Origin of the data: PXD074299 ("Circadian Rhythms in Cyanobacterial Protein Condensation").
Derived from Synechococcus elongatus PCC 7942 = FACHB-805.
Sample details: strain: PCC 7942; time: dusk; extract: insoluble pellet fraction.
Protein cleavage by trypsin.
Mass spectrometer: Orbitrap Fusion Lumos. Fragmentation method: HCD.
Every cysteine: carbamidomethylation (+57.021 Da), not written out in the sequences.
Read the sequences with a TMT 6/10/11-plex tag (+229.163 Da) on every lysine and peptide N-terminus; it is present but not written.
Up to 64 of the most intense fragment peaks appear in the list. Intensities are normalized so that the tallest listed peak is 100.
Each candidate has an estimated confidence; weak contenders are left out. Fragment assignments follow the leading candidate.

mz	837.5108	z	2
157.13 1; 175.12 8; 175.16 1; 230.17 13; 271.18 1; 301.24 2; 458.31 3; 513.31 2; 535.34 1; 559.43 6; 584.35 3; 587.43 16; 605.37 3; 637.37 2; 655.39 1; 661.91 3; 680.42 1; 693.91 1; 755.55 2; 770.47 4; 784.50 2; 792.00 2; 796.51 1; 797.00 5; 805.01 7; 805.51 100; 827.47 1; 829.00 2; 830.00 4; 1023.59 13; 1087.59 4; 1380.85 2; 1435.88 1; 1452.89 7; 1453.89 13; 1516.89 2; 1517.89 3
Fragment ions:
y1	175.12
y4	458.31
y11	1087.59
b1	587.43
b7++	535.34
b9++	637.37
b10++	693.91
y2-NH3	271.18
y9-CH4SO	827.47
y11-CH4SO	1023.59
a1	559.43
a3	755.55
parent-CH4SO++	805.51
parent-NH3++	829.00
whole tag	230.17
Proposed peptides: {"KPVSGAAM[Oxidation]GLIR": 0.99}
PTMs: oxidation on M8
Formula: C68[13C]8H134N18[15N]2O19S
Theoretical neutral mass: 1673.0064 Da
Error: +0.4 ppm
Share of listed intensity explained: 71%
Observed mass: 1673.007 Da